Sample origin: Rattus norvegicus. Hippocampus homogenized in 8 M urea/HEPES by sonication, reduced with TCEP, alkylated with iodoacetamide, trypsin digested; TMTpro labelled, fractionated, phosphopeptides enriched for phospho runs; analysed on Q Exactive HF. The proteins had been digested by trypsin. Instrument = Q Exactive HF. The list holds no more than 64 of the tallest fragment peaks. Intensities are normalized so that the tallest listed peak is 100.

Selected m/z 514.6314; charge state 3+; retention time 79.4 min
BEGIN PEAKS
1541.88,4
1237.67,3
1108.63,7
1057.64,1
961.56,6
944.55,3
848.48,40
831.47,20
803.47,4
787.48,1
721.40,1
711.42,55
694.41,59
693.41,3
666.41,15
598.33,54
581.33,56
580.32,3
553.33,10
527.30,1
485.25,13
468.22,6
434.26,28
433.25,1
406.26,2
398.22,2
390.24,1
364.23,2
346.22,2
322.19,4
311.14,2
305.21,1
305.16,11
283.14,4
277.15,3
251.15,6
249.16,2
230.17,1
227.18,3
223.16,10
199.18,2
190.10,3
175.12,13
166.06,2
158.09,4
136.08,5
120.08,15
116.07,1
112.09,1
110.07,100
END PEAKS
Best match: (tmtpro)-EFIHILYFR (0.99)
Mods: a TMTpro tag on the N-terminus; Monoisotopic mass: 1540.8727 Da; Share of listed intensity explained: 97%; Protein match: Actin related protein 10 (Actr10, A0A8I6A8R4); Organism: Rattus norvegicus; Precursor neutral mass: 1540.872 Da; Residues whose order the peaks leave open: none
Explained peaks: imm. H 110.07 | imm. R-NH3 112.09 | imm. F 120.08 | imm. Y 136.08 | y(1)-NH3+ 158.09 | y(1)+ 175.12 | internal IL-CO 199.18 | internal IH-CO 223.16 | internal IL 227.18 | internal LY-CO 249.16 | internal IH 251.15 | internal LY 277.15 | internal YF-CO 283.14 | y(2)-NH3+ 305.16 | tag ion 305.21 | internal YF 311.14 | y(2)+ 322.19 | internal IHI 364.23 | internal ILY 390.24 | internal FIH 398.22 | a(1)+ 406.26 | b(1)+ 434.26 | y(3)-NH3+ 468.22 | y(3)+ 485.25 | internal HILY 527.30 | a(2)+ 553.33 | y(4)-H2O+ 580.32 | b(2)+ 581.33 | y(4)+ 598.33 | a(3)+ 666.41 | b(3)+ 694.41 | y(5)+ 711.42 | a(4)+ 803.47 | b(4)+ 831.47 | y(6)+ 848.48 | b(5)+ 944.55 | y(7)+ 961.56 | b(6)+ 1057.64 | y(8)+ 1108.63 | precursor+ 1541.88